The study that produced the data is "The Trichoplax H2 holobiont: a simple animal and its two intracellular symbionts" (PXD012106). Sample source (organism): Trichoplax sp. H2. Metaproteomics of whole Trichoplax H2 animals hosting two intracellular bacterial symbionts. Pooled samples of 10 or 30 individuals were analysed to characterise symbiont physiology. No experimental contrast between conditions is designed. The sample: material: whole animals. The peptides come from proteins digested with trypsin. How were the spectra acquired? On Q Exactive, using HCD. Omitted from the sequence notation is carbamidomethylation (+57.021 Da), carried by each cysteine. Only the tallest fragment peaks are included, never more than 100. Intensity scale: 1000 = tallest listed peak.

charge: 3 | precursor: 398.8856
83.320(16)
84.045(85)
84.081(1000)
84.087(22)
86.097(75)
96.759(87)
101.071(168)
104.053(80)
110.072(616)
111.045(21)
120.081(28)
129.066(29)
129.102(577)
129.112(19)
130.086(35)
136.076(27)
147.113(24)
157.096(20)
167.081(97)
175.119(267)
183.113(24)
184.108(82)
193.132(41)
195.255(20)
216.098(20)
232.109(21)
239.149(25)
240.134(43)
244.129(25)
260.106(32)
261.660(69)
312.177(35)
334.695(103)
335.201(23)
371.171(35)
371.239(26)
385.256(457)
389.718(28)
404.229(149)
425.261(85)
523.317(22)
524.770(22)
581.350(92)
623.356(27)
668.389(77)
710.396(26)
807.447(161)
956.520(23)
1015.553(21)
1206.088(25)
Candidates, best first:
1. KQMPSTHPIR, probability 99%
Modified residues: none | Precursor error: +0.9 ppm | Matched intensity: 67% | Cleavages seen: 6 of 9 | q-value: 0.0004 | From protein: 14-3-3 domain-containing protein (TRIADDRAFT_63361, B3S468) | Protein positions: 162-171 | Neutral mass: 1193.635 Da
Peak assignments: 84.045 (Imm-Q-NH3), 84.081 (Imm-K-NH3), 86.097 (Imm-L/I), 101.071 (Imm-Q), 104.053 (Imm-M), 110.072 (Imm-H), 129.112 (Imm-R), 175.119 (y1), 193.132 (y3++), 232.109 (int. QM-CO), 239.149 (b2-H2O), 240.134 (b2-NH3), 260.106 (int. QM), 261.660 (y4++), 371.171 (b3-NH3), 385.256 (y3), 404.229 (y7++), 524.770 (y9-H2O++), 623.356 (y5), 710.396 (y6), 807.447 (y7)